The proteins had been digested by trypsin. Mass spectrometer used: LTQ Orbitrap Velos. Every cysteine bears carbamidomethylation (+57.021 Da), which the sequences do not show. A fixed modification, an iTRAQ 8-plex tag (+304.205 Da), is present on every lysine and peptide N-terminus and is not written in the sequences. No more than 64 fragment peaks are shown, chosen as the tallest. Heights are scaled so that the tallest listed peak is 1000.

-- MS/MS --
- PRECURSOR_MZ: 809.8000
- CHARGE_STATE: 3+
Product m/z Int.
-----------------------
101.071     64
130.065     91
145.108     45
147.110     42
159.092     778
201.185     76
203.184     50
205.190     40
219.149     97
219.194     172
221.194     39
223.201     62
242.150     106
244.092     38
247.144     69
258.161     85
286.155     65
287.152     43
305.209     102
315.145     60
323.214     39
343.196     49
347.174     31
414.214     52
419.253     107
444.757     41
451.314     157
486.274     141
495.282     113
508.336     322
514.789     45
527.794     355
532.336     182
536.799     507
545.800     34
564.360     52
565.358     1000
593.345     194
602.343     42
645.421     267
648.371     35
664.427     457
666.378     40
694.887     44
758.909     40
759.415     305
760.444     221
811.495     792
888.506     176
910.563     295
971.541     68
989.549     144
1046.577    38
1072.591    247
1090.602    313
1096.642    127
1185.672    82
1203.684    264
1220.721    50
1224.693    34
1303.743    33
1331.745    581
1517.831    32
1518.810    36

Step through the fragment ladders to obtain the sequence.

The neutral mass is 2426.378 Da for the 3+ precursor at m/z 809.8000.

y-ion ladder, read starting at the C-terminus, from H2O plus a proton (19.018):
y1 451.314: +432.296 = K(+304.21)
y2 508.336: +57.022 = G
y3 565.358: +57.022 = G
y4 664.427: +99.069 = V
y5 811.495: +147.068 = F
y6 910.563: +99.068 = V
y7 1096.642: +186.079 = W
y8 1224.693: +128.051 = Q
From the last y ion to the intact peptide (MH+): 1202.69 = a gap (residues unknown)

The b ladder begins at 1.007 (a proton) and is read from the N-terminus:
b1 419.253: +418.246 = N with the terminal +304.21
b2 532.336: +113.083 = L/I
b3 645.421: +113.085 = L/I
b4 760.444: +115.023 = D
b5 888.506: +128.062 = Q
b6 989.549: +101.043 = T
b7 1090.602: +101.053 = T
b8 1203.684: +113.082 = L/I
b9 1331.745: +128.061 = Q
b10 1517.831: +186.086 = W

The peptide in the match is NIIDQTTLQWVFVGGK, at 2426.378 Da by calculation. The masses do not tell L from I, so that choice is not read from the ladders.

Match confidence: almost certain
Ions assigned:
mz,ion
101.07,imm Q
159.09,imm W
219.15,VF-CO internal
242.15,LQ internal
244.09,DQ internal
247.14,VF internal
258.16,WV-CO internal
286.16,WV internal
305.21,whole tag
315.15,QW internal
343.20,TLQ internal
414.21,QWV internal
419.25,b1
451.31,y1
508.34,y2
532.34,b2
565.36,y3
645.42,b3
664.43,y4
760.44,b4
811.50,y5
888.51,b5
910.56,y6
971.54,b6-H2O
989.55,b6
1072.59,b7-H2O
1090.60,b7
1096.64,y7
1185.67,b8-H2O
1203.68,b8
1224.69,y8
1303.74,a9
1331.75,b9
1517.83,b10